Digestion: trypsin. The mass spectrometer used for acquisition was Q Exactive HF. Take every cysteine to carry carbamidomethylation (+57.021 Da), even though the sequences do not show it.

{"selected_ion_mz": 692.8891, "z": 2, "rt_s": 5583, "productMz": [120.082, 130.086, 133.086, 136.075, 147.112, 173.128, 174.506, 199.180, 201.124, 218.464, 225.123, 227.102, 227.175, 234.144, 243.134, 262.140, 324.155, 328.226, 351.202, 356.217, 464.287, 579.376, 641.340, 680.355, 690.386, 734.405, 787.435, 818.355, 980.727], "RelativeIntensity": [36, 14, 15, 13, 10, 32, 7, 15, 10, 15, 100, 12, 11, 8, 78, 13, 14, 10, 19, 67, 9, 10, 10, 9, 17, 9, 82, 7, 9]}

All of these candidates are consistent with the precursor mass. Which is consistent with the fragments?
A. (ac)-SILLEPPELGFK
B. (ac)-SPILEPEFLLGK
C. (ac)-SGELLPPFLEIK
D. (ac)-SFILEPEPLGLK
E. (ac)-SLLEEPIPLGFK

Choice A ((ac)-SILLEPPELGFK). Matched b and y ions: 7 for A, 2 for B, 1 for C, 1 for D and 5 for E.

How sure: almost certain
Assigned peaks: {"225.123": "b2-H2O+", "787.435": "y7+", "243.134": "b2+", "356.217": "b3+", "120.082": "immonium F", "351.202": "y3+", "690.386": "y6+", "199.180": "int(IL-CO)", "130.086": "y1-NH3+", "324.155": "int(EPP)", "227.102": "int(EP)", "227.175": "int(IL)", "147.112": "y1+", "328.226": "a3+", "464.287": "y4+"}